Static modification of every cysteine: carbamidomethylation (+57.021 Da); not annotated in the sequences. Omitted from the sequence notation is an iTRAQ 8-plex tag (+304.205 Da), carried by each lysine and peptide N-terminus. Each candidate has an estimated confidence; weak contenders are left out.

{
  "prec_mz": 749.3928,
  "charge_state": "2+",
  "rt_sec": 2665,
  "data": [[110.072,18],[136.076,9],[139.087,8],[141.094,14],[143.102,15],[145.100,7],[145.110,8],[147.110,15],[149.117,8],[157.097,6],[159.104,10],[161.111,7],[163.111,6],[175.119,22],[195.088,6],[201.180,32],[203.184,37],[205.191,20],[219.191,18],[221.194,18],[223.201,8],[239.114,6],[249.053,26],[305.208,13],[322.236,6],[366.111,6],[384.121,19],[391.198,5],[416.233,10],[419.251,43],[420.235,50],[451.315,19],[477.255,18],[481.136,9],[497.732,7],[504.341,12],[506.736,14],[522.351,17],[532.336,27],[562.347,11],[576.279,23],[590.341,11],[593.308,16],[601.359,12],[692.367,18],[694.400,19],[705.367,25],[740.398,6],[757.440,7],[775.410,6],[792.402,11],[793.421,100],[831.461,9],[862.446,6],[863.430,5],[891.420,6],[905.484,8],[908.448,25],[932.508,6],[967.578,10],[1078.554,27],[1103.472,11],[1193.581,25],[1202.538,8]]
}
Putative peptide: DGLN(deam)SLPTGYR - very strong
Modified residues: deamidation on N4 | Calculated monoisotopic mass: 1496.7778 Da | Intensity explained: 37% | Cleavages seen: 7 of 10 | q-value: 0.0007 | Measured neutral mass: 1496.771 Da
Assigned peaks: 175.119 = y1, 593.308 = y5, 793.421 = y7, 908.448 = y8, 1078.554 = y10, 420.235 = b1, 477.255 = b2, 590.341 = b3, 705.367 = b4, 792.402 = b5, 905.484 = b6, 576.279 = y5-NH3, 775.410 = y7-H2O, 891.420 = y8-NH3, 562.347 = a3, 740.398 = precursor-H2O(2+), 136.076 = Imm-Y

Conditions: The sample was sourced from Sus scrofa domesticus. Recorded for this sample: run type: fraction series; strain: Duroc x Landrace x Large White crossbred; material: longissimus dorsi skeletal muscle; multiplexed diets: control (1.31% lysine), lysine deficiency (0.83% lysine), lysine rescue, pooled reference; fraction: 10. The proteins had been digested by trypsin. MS2 spectra: HCD, acquired on Orbitrap Fusion.